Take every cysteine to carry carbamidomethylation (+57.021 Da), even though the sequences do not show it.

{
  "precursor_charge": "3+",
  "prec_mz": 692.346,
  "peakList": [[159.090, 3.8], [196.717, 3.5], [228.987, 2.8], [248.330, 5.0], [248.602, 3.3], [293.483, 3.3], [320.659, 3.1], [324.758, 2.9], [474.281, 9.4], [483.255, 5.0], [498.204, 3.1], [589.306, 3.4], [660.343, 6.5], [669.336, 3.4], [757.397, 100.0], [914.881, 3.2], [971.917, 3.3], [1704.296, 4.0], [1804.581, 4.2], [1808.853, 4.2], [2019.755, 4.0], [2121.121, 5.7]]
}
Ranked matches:
1. GTGIFGDAAQGTEIPADIWR	possible
Precursor neutral mass: 2074.016 Da
Peak identities:
474.281 y3
589.306 y4
660.343 y5
757.397 y6
159.090 immonium W

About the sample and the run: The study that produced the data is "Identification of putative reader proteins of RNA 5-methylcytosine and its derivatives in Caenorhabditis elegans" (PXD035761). Sample origin: Caenorhabditis elegans. Recorded for this sample: material: whole worm lysate, RNA bait pulldown; time: gravid adult; medium: NGM plates with E. coli HB101. Protein digestion was performed with trypsin. Which instrument? Q Exactive. The peak lists were processed by MaxQuant, which moves fragments of known charge to their 1+ m/z.